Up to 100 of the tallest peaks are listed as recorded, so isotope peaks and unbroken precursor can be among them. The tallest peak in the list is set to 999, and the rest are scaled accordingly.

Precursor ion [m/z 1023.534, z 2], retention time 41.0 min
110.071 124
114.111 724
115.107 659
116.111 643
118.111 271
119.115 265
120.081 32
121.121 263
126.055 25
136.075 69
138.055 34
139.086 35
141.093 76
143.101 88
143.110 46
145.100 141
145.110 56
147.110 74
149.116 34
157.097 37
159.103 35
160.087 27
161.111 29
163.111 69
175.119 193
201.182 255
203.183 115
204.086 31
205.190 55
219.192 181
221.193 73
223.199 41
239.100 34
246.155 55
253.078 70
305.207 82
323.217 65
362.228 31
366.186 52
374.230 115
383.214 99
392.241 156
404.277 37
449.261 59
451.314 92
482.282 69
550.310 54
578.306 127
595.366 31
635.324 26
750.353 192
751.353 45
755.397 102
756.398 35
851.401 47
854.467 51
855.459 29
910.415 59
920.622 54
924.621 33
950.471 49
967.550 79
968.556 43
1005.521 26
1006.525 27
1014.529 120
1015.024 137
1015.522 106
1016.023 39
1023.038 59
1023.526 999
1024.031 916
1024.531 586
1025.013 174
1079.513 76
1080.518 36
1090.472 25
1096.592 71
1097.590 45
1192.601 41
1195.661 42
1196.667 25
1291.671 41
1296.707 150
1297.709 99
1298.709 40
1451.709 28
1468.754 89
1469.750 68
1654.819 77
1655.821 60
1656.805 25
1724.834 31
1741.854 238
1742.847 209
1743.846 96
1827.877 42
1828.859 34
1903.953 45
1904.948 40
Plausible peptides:
  [+304.2054]-SGEGDTVELVC[+57.0215]IVHAR 0.99
PTMs: an iTRAQ 8-plex tag on the N-terminus and carbamidomethylation on C11
Explained intensity: 71%
Bond coverage: 15 of 15
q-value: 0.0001
Order not fixed by the main ion series: none
What each peak is: prec²⁺ = 1023.526 | prec²⁺ isotope = 1024.031 | reporter ion = 114.111 | reporter ion = 115.107 | reporter ion = 116.111 | prec²⁺ 2nd isotope = 1024.531 | reporter ion = 118.111 | reporter ion = 119.115 | reporter ion = 121.121 | y1 = 175.119 | b5 = 750.353 | b1 = 392.241 | y11 = 1296.707 | prec-H2O²⁺ isotope = 1015.024 | b3 = 578.306 | imm H = 110.071 | prec-H2O²⁺ = 1014.529 | prec-H2O²⁺ 2nd isotope = 1015.522 | y6 = 755.397 | y3 = 383.214 | y11 isotope = 1297.709 | y13 = 1468.754 | y8 = 967.550 | y15 = 1654.819 | b8 = 1079.513 | y9 = 1096.592 | y4 = 482.282 | y13 isotope = 1469.750 | y15 isotope = 1655.821 | b2 = 449.261 | y2 = 246.155 | a3 = 550.310 | y3-NH3 = 366.186 | y7 = 854.467 | b7 = 950.471 | b6 = 851.401 | y9 isotope = 1097.590 | b5 isotope = 751.353 | y8 isotope = 968.556 | y10 = 1195.661 | b9 = 1192.601 | b10 = 1291.671 | y11 2nd isotope = 1298.709 | prec-H2O²⁺ 3rd isotope = 1016.023 | b8 isotope = 1080.518 | y6 isotope = 756.398 | y5 = 595.366 | b11 = 1451.709 | b4 = 635.324 | y10 isotope = 1196.667

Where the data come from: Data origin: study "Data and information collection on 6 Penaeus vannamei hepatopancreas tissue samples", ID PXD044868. Material from Penaeus vannamei was analysed. The proteins had been digested by trypsin. Measurements were performed with Q Exactive HF as the instrument.